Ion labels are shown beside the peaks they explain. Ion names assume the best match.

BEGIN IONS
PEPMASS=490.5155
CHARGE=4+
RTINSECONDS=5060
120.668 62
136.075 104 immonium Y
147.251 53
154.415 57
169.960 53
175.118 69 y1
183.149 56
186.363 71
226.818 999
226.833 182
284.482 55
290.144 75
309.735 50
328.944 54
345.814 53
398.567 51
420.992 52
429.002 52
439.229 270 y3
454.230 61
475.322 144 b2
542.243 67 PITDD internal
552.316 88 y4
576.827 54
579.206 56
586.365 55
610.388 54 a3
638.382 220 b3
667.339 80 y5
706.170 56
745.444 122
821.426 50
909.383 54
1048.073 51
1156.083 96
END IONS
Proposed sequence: [TMTpro]-LGYPITDDLDIYTR 0.90
Modified residues: a TMTpro tag on the N-terminus; Molecular formula: C83[13C]7H140N18[15N]2O28; Mass error: +0.4 ppm; Share of listed intensity explained: 29%; Bond coverage: 6 of 13; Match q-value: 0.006; Precursor neutral mass: 1958.033 Da; Residues the ladder does not order: L1-G2, P4-L9, Y12-T13

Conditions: Peptides were produced with trypsin as the protease. Instrument | Orbitrap Fusion Lumos.